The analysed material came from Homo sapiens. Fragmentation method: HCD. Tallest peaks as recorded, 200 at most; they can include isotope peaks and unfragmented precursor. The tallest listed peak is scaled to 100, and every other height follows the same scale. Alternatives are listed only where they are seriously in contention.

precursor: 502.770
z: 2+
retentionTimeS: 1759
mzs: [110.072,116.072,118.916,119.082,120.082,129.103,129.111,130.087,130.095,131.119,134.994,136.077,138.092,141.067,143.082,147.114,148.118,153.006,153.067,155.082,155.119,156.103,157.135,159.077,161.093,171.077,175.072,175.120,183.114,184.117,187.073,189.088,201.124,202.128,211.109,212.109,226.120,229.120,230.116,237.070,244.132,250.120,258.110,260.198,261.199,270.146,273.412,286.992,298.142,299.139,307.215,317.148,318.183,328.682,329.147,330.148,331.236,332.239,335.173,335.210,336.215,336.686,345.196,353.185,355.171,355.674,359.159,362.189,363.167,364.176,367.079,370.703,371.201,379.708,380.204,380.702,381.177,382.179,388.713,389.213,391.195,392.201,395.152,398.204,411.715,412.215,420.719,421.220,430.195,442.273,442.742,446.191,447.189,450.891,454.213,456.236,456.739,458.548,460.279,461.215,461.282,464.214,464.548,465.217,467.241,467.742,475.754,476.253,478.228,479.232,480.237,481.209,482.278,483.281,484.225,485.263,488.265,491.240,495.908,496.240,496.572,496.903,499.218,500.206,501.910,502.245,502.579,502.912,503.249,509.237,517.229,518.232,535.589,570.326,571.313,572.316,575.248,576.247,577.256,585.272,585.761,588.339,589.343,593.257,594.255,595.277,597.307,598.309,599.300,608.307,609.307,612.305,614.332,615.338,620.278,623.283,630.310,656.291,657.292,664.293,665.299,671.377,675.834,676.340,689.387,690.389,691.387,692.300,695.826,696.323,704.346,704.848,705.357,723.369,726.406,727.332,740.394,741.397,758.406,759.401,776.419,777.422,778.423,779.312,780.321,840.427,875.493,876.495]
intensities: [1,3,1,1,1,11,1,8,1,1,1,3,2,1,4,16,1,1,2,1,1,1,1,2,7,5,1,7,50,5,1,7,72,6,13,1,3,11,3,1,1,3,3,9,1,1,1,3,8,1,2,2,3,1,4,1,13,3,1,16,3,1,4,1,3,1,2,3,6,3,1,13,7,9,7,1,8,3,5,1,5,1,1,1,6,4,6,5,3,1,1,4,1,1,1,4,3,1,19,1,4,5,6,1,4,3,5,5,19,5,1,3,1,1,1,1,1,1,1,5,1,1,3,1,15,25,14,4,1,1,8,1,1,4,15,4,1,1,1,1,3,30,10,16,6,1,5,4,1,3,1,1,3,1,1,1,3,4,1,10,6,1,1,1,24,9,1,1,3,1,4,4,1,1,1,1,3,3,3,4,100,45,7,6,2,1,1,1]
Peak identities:
147.114: y1
260.198: y2
331.236: y3
460.279: y4
588.339: y5
689.387: y6
345.196: y6++
776.419: y7
388.713: y7++
875.493: y8
229.120: b2
129.103: y1-H2O
130.087: y1-NH3
442.273: y4-H2O
570.326: y5-H2O
571.313: y5-NH3
671.377: y6-H2O
336.686: y6-NH3++
758.406: y7-H2O
379.708: y7-H2O++
380.204: y7-NH3++
211.109: b2-H2O
298.142: b3-H2O
656.291: b6-H2O
727.332: b7-H2O
201.124: a2
161.093: int ST-CO
171.077: int ST-H2O
189.088: int ST
230.116: int TQ
258.110: int QE
299.139: int STQ-H2O
317.148: int STQ
329.147: int QEA
359.159: int TQE
430.195: int TQEA
446.191: int STQE
148.118: y1 iso1
202.128: a2 iso1
212.109: b2-H2O iso1
330.148: int QEA iso1
332.239: y3 iso1
380.702: y7-NH3++ iso1
389.213: y7++ iso1
461.282: y4 iso1
572.316: y5-NH3 iso1
589.343: y5 iso1
657.292: b6-H2O iso1
690.389: y6 iso1
691.387: y6 iso2
777.422: y7 iso1
778.423: y7 iso2
876.495: y8 iso1
Candidates, best first:
1. EVSTQEALK (99%)
Modifications: none; Calculated monoisotopic mass: 1003.5186 Da; Backbone bonds with an ion: 8 of 8; Protein: Abasic site processing protein HMCES (HMCES, Q96FZ2); Organism: Homo sapiens; Observed mass: 1003.525 Da; Residues whose order the peaks leave open: none